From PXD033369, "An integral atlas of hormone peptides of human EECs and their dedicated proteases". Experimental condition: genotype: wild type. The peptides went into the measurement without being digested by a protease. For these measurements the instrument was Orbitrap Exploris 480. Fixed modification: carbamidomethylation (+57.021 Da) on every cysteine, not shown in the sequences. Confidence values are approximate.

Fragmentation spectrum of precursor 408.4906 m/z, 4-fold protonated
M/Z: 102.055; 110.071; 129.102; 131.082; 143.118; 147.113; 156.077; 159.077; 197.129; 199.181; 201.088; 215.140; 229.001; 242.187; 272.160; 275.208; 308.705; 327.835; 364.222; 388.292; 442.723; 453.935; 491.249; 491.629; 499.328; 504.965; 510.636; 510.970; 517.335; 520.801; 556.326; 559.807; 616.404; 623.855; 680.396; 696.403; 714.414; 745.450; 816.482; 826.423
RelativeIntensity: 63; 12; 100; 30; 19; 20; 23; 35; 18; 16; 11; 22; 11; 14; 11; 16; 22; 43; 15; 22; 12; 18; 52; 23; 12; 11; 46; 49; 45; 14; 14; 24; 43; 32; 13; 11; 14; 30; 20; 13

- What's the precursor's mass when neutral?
  1629.933 Da, which is the difference m/z − 1.00728 multiplied by 4.

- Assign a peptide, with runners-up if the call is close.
  - TGLIKGSGTAEVELKK	99%

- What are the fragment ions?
  immonium E: 102.055
y(1)-H2O: 129.102
a(2): 131.082
y(1): 147.113
b(2): 159.077
AE internal: 201.088
IK internal: 242.187
b(3): 272.160
y(2): 275.208
y(5)²⁺: 308.705
y(6)-H2O²⁺: 364.222
y(3): 388.292
y(13)³⁺: 453.935
y(14)³⁺: 491.629
y(4)-H2O: 499.328
y(15)³⁺: 510.636
y(15)³⁺ isotope: 510.970
y(4): 517.335
y(11)²⁺: 559.807
y(5): 616.404
y(12)²⁺: 623.855
y(13)²⁺: 680.396
b(8)-H2O: 696.403
b(8): 714.414
y(6): 745.450
y(7): 816.482

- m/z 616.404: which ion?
  m/z 616.404, ion y(5), the last 5 residues (VELKK), charge 1+.

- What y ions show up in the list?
  y1, y2, y3, y4, y5, y6, y7, y11, y12, y13, y14 and y15.

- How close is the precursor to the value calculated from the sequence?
  The m/z calculates to 408.4898, so the error is +1.9 ppm.